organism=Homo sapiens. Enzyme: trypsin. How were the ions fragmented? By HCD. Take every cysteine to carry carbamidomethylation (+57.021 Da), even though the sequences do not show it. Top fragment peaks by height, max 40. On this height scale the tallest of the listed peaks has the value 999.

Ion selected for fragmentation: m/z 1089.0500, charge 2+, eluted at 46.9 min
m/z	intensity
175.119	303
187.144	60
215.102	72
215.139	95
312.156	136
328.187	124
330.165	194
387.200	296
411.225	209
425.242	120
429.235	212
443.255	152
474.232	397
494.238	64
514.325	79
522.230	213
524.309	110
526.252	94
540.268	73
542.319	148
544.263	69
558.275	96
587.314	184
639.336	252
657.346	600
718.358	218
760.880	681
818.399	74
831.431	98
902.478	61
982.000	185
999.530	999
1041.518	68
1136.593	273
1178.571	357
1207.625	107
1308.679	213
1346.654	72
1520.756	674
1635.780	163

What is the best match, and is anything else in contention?
VDLTLDPDTAHPALMLSPDR [99%]

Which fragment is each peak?
y1 175.119
y3 387.200
y4 474.232
y5 587.314
y6 718.358
y8 902.478
y9 999.530
y10 1136.593
y11 1207.625
y12 1308.679
y14 1520.756
y14++ 760.880
y15 1635.780
y15++ 818.399
y18++ 982.000
b2 215.102
b3 328.187
b4 429.235
b5 542.319
b6 657.346
b10 1041.518
b11 1178.571
b13 1346.654
b4-H2O 411.225
b5-H2O 524.309
b6-H2O 639.336
a5 514.325
int LT-CO 187.144
int LT 215.139
int DLT-H2O 312.156
int DLT 330.165
int PDTAH 522.230

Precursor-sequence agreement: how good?
Compared with the calculated m/z (1089.0490), the error amounts to +0.9 ppm.

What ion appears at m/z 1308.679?
You are looking at y12 at m/z 1308.679, which corresponds to the last 12 residues (TAHPALMLSPDR), charge 1+.